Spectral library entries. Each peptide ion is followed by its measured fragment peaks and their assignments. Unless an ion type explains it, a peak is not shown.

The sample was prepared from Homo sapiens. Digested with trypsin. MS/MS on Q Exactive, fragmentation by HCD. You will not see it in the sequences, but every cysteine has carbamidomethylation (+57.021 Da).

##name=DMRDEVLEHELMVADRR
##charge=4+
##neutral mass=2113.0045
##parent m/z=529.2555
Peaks
110.071 = 999 H immonium
647.241 = 509 b5
746.311 = 381 b6
175.118 = 370 y1
563.792 = 358 y9^2+
166.113 = 342 y2^2+
500.749 = 336 y16^4+ iso1
495.262 = 334 y8^2+
376.196 = 320 y9^3+
500.500 = 302 y16^4+
267.108 = 271 int EH
628.309 = 233 y10^2+
988.435 = 213 b8
331.219 = 194 y2
430.740 = 179 y7^2+
684.851 = 163 y11^2+
859.396 = 154 b7
249.098 = 140 int EH-H2O
215.138 = 121 int LE-CO
525.004 = 117 precursor-NH3^4+
532.214 = 114 int MRDE
518.200 = 112 b4
314.192 = 105 y2-NH3
525.253 = 99 precursor-NH3^4+ iso1
500.255 = 94 y4-NH3
112.086 = 88 R-NH3 immonium
627.776 = 88 b10^2+
243.133 = 86 int LE
718.314 = 86 a6
619.804 = 85 y10-NH3^2+
239.114 = 80 int EH-CO
219.079 = 76 a2
831.394 = 75 a7
599.325 = 69 y5-NH3
Posterior probability: 0.99